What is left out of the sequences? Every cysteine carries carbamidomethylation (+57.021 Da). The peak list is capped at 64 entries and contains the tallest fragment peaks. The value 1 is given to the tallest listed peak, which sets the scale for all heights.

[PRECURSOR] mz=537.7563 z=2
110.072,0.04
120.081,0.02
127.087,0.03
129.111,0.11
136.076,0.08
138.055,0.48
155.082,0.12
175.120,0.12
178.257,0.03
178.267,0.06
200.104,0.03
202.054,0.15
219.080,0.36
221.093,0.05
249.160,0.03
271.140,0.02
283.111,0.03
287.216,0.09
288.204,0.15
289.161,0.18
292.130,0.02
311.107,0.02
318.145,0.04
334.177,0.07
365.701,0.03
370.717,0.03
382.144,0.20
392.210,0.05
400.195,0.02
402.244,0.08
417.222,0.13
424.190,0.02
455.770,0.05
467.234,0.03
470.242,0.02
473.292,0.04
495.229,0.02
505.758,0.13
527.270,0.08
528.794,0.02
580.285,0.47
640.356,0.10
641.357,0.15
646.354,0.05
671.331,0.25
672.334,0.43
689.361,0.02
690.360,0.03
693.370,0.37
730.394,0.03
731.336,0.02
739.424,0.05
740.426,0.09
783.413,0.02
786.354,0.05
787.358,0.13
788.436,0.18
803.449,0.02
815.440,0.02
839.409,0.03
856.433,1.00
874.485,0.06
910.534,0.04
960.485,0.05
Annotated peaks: y1 +R (175.120); y3 +GG (289.161); y4 +Q (417.222); y5 +Y (580.285); y6 +L (693.370); y7 +Y (856.433); b2 +AM[Oxidation] (219.080); b3 +Y (382.144); b4 +L (495.229); b6 +YQ (786.354); y4-NH3 (400.195); y7-NH3 (839.409); b2-CH4SO (155.082); b3-CH4SO (318.145); a4 (467.234); prec-CH4SO^2+ (505.758); internal-M[Oxidation]Y-CO (283.111); internal-YQ (292.130); internal-M[Oxidation]Y (311.107); internal-M[Oxidation]YL (424.190); immonium Y (136.076)
Leading candidate: AM[Oxidation]YLYQGGR
Estimated probability: 0.99
Mods: oxidation on M2; Monoisotopic mass: 1073.4964 Da; Explained intensity: 49%; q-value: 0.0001; Source protein: Hypothetical conserved protein (RHE_CH00813, Q2KC12); Protein positions: 150-158; Protein's organism: Rhizobium etli; Order taken from the database: A1-M2

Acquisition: organism=Rhizobium etli CFN 42. The sample: strain: CFN42; material: free-living cells; setting: free-living culture; time: 6 h growth; medium: minimal medium with ammonium chloride and succinate. Enzymatic digestion was performed using trypsin. Which instrument and fragmentation? LTQ and HCD.